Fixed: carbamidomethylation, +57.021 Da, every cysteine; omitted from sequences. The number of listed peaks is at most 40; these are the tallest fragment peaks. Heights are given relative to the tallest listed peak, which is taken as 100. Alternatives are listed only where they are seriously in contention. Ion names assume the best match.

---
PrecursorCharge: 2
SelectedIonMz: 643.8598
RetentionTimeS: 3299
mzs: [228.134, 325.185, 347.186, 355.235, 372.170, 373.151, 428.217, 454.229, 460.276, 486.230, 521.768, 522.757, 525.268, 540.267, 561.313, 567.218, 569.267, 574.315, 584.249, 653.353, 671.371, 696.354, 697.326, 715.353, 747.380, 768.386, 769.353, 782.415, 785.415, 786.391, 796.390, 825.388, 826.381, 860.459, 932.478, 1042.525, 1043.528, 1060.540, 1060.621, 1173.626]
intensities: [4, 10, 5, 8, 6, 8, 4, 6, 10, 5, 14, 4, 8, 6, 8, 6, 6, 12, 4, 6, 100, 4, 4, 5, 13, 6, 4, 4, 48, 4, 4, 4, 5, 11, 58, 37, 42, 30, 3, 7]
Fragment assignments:
y4+: 460.276
y5+ +N: 574.315
y6+ +P: 671.371
y7+ +N: 785.415
y8+ +F: 932.478
y9+ +Q: 1060.540
y10+ +L: 1173.626
b3+ +ILQ: 355.235
y6-H2O+: 653.353
y7-NH3+: 768.386
y9-H2O+: 1042.525
y9-H2O++: 521.768
int(NI): 228.134
int(PNI): 325.185
int(PNIE): 454.229
int(PNIEA): 525.268
y9-H2O+ isotope: 1043.528
Leading candidate: ILQFNPNIEAK (0.99)
Chemical formula: C59H95N15O17
Calculated monoisotopic mass: 1285.7030 Da
Precursor error: +1.6 ppm
Share of listed intensity explained: 76%
Bonds covered: 7 of 10
Order not fixed by the main ion series: I8-K11

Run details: Enzymatic digestion was performed using trypsin. The instrument was timsTOF Pro.